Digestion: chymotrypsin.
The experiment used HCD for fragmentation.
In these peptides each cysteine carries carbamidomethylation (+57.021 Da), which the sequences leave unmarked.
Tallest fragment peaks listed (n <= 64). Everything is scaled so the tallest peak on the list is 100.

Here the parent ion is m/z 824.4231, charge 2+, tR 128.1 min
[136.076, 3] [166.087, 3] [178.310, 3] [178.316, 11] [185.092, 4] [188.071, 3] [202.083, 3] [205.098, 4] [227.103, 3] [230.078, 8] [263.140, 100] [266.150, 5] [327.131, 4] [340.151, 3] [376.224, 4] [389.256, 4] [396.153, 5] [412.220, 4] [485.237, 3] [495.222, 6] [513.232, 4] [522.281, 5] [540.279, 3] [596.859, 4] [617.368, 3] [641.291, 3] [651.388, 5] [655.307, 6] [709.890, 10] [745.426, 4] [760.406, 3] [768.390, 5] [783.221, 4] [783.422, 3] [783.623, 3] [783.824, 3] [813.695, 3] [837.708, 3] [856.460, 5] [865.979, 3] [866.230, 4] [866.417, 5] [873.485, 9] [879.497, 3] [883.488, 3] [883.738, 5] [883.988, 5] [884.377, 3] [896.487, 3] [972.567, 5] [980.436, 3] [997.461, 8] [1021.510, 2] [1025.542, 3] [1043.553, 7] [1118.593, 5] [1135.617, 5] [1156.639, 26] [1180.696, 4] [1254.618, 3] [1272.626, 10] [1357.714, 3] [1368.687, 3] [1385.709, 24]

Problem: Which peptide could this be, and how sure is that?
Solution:
#1 NDPSVQQDIKFLPF | 0.99

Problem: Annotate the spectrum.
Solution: 166.087 is y1, 185.092 is internal PS, 202.083 is a2, 230.078 is b2, 263.140 is y2, 327.131 is b3, 376.224 is y3, 389.256 is internal IKF, 396.153 is b4-H2O, 412.220 is internal PSVQ, 485.237 is a5, 495.222 is b5-H2O, 513.232 is b5, 540.279 is internal PSVQQ, 641.291 is b6, 651.388 is y5, 655.307 is internal PSVQQD, 709.890 is y12^2, 879.497 is y7, 884.377 is b8, 980.436 is b9-NH3, 997.461 is b9, 1118.593 is y9-NH3, 1135.617 is y9, 1254.618 is b11-H2O, 1272.626 is b11, 1357.714 is a12, 1368.687 is b12-NH3, 1385.709 is b12

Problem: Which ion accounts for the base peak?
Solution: mz=263.140; ion=y2; description=the last 2 residues (PF), charge 1+

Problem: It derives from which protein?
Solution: Endoplasmic reticulum chaperone BiP (HSPA5, P11021), residues 104 to 117.

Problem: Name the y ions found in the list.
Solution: y1, y2, y3, y5, y7, y9 and y12.

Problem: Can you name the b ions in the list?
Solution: b2, b3, b5, b6, b8, b9, b11 and b12.